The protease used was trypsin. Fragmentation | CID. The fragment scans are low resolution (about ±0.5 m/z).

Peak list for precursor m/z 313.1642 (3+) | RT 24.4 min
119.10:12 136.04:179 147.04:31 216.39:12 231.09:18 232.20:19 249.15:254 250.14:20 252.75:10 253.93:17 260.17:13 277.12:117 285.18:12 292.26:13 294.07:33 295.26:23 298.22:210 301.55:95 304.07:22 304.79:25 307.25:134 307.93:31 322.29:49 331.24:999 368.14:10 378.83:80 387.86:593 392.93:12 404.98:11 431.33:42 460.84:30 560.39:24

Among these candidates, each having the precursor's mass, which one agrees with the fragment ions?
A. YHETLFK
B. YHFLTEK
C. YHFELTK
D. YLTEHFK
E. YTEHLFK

Candidate D, YLTEHFK. b and y ions matched to peaks: 5 for A, 4 for B, 3 for C, 9 for D and 4 for E.

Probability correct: 99%
Annotated peaks: y1+ 147.04, y2+ 294.07, y3+ 431.33, y4+ 560.39, y5++ 331.24, y6++ 387.86, b2+ 277.12, y6-H2O++ 378.83, a2+ 249.15, p-H2O+++ 307.25, immonium Y 136.04